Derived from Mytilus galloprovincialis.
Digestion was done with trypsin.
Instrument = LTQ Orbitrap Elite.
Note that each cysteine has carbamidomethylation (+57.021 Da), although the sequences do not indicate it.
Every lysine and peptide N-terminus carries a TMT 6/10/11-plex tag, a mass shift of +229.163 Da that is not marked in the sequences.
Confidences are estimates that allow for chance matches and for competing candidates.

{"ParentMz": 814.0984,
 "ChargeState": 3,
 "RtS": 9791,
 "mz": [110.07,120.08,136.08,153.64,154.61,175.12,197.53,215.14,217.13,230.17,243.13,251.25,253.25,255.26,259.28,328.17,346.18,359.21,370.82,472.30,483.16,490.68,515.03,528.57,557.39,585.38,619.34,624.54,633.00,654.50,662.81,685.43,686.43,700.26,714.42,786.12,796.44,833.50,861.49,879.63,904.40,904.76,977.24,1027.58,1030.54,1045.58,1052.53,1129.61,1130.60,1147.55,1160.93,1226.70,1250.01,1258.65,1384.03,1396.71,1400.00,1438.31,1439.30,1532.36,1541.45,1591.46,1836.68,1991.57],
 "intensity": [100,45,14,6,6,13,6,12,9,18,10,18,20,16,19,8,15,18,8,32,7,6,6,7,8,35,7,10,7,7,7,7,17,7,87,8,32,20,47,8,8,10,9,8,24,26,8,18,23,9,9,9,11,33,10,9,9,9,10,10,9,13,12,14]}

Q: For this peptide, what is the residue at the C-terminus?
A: Arginine, i.e. R.

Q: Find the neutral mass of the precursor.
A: Result 2439.273 Da; calc: (m/z − 1.00728) × 3.

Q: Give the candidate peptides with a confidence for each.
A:
1. EILEFPSHEVYAPFTIYR (confidence 99%)

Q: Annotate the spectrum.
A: 110.07 is immonium H | 714.42 is b4 | 861.49 is b5 | 120.08 is immonium F | 585.38 is b3 | 1258.65 is y10 | 472.30 is b2 | 796.44 is y6 | 1045.58 is b7 | 1030.54 is y8 | 833.50 is a5 | 359.21 is b1 | 230.17 is whole tag | 1129.61 is y9 | 686.43 is a4 | 346.18 is internal-PFT | 136.08 is immonium Y | 175.12 is y1 | 215.14 is internal-TI | 243.13 is internal-LE | 1027.58 is b7-H2O | 557.39 is a3 | 328.17 is internal-PFT-H2O

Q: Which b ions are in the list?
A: b1, b2, b3, b4, b5 and b7.